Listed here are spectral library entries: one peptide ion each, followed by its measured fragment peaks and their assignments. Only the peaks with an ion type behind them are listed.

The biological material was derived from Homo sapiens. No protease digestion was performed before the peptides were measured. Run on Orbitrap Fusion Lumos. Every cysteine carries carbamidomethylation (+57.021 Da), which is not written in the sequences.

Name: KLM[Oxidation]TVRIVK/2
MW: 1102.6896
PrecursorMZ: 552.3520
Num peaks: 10
129.102 4 y1-H2O
543.346 2 precursor-H2O^2
715.481 2 y6
798.518 3 y7-CH4SO
862.517 5 y7
911.602 3 y8-CH4SO
929.594 1 a8
957.592 6 b8
975.601 12 y8
1103.695 100 precursor
Probability: 99%

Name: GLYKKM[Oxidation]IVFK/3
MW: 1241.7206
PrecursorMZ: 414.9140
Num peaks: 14
120.081 26 imm F
129.102 99 y1-H2O
130.086 23 y1-NH3
136.076 46 imm Y
143.118 100 a2
147.112 31 y1
171.113 13 b2
292.164 8 int YK
294.181 19 y2
717.466 20 y6-CH4SO
781.463 35 y6
909.560 41 y7
1008.616 46 y8-CH4SO
1072.619 97 y8
Probability: 99%

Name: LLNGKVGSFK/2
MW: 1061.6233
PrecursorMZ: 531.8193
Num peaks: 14
120.081 3 imm F
129.102 8 y1-H2O
147.113 3 y1
199.180 14 a2
227.175 5 b2
341.218 1 b3
466.763 2 y9-NH3^2
537.302 3 y5
722.418 8 y7
818.452 1 y8-H2O
819.432 3 y8-NH3
836.461 53 y8
949.543 24 y9
1062.627 100 precursor
Probability: 99%